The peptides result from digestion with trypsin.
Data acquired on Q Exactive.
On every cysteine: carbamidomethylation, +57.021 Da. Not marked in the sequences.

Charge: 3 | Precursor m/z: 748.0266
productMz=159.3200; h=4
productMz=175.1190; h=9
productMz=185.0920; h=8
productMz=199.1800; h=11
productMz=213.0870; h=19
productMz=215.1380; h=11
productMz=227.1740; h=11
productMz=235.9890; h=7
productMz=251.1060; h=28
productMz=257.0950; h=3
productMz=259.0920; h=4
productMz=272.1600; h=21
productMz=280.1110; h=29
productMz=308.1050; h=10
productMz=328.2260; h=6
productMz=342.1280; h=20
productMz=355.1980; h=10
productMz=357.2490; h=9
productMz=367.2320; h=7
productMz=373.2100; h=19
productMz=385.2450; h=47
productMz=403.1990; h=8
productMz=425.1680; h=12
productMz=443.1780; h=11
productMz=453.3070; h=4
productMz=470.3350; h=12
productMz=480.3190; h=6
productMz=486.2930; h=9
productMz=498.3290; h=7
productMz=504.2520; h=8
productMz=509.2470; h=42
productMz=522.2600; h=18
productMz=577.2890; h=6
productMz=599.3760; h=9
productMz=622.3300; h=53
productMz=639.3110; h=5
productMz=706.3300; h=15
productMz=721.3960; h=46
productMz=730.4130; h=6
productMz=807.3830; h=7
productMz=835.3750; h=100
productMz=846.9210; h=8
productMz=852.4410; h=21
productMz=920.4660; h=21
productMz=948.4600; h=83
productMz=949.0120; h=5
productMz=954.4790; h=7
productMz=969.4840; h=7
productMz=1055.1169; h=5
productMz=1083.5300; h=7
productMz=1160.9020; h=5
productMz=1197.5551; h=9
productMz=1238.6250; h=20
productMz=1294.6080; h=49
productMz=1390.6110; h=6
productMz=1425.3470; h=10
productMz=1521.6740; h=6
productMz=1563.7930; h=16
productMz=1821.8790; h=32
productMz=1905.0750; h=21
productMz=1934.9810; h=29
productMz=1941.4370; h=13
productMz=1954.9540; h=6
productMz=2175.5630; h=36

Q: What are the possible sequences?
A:
1. RCFIEEIPDETMVIGNYR: very high

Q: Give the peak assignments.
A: 175.1190 = y1 | 509.2470 = y4 | 622.3300 = y5 | 721.3960 = y6 | 852.4410 = y7 | 1197.5551 = y10 | 1294.6080 = y11 | 577.2890 = b4 | 706.3300 = b5 | 835.3750 = b6 | 948.4600 = b7 | 1521.6740 = b12 | 807.3830 = a6 | 920.4660 = a7 | 185.0920 = PD-CO internal | 213.0870 = PD internal | 259.0920 = EE internal | 280.1110 = CF-CO internal | 308.1050 = CF internal | 342.1280 = PDE internal | 443.1780 = PDET internal

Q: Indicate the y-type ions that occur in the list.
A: y1, y4, y5, y6, y7, y10 and y11.

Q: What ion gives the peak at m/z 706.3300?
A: The peak at m/z 706.3300 is b5: the first 5 residues (RCFIE), charge 1+.